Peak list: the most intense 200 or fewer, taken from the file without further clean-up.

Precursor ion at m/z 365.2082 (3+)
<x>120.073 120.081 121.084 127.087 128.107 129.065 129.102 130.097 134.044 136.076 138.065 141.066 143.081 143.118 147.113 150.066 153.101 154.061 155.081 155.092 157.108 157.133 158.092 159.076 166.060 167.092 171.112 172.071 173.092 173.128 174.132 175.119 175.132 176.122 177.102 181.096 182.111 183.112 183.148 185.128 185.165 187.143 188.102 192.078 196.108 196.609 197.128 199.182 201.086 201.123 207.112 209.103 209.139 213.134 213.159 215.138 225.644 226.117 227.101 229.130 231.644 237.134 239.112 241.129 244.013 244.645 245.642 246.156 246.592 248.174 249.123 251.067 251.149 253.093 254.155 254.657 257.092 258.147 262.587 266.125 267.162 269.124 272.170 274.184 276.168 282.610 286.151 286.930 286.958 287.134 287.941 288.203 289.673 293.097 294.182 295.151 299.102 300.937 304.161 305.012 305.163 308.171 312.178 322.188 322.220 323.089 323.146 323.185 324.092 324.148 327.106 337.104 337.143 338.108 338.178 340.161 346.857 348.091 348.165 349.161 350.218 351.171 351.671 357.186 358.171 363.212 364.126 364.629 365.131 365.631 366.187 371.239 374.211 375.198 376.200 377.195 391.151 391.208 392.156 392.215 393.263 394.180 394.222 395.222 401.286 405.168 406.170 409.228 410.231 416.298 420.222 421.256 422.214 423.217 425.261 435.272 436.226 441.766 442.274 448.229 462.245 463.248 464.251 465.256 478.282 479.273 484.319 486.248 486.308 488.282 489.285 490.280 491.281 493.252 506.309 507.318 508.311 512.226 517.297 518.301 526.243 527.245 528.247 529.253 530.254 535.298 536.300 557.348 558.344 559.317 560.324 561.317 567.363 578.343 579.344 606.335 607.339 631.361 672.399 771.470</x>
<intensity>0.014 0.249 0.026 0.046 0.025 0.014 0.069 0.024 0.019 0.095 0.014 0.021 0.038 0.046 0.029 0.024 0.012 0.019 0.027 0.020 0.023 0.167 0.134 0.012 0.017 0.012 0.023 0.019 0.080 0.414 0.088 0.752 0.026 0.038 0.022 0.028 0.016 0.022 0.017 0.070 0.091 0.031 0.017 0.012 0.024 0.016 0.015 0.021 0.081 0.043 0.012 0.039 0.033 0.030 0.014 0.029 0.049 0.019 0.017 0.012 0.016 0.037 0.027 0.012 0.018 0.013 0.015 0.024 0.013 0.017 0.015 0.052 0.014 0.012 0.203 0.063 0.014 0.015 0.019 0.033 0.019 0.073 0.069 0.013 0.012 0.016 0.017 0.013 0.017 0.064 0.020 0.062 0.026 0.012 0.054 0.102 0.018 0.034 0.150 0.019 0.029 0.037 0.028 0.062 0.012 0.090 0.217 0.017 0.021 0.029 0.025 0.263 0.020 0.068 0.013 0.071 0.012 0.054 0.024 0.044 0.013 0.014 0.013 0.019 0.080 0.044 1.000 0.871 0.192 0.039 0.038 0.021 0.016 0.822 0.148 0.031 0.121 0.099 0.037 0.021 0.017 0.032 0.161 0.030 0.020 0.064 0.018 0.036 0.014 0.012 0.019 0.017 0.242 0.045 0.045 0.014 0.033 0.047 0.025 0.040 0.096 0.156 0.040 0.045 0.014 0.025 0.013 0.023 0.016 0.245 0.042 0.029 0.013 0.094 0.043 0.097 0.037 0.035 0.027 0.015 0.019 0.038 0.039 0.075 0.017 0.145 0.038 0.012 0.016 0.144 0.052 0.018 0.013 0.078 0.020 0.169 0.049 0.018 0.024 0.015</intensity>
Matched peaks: 175.119: y1 +R | 304.161: y2 +E | 375.198: y3 +A | 188.102: y3^2 | 488.282: y4 +I | 244.645: y4^2 | 559.317: y5 +A | 672.399: y6 +I | 771.470: y7 +V | 323.146: b4 | 422.214: b5 +V | 535.298: b6 +I | 606.335: b7 +A | 157.108: y1-H2O | 286.151: y2-H2O | 287.134: y2-NH3 | 357.186: y3-H2O | 358.171: y3-NH3 | 158.092: a3 | 295.151: a4 | 394.222: a5 | 578.343: a7 | 266.125: internal GAH | 308.171: internal AHV | 350.218: internal HVI | 421.256: internal AHVI | 176.122: y1 M+1 | 305.163: y2 M+1 | 324.148: b4 M+1 | 376.200: y3 M+1 | 395.222: a5 M+1 | 423.217: b5 M+1 | 489.285: y4 M+1 | 536.300: b6 M+1 | 560.324: y5 M+1 | 579.344: a7 M+1 | 607.339: b7 M+1
Rank 1: GGAHVIAIAER (confidence 99%)
PTMs: none
Elemental formula: C47H80N16O14
Theoretical neutral mass: 1092.6040 Da
Precursor mass error: -1.1 ppm
Share of listed intensity explained: 34%
Backbone bonds with an ion: 7 of 10
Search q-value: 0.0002
Taxon: Salpingoeca rosetta
Observed mass: 1092.603 Da
Order not fixed by the main ion series: G1-H4

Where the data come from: The sample was digested using trypsin.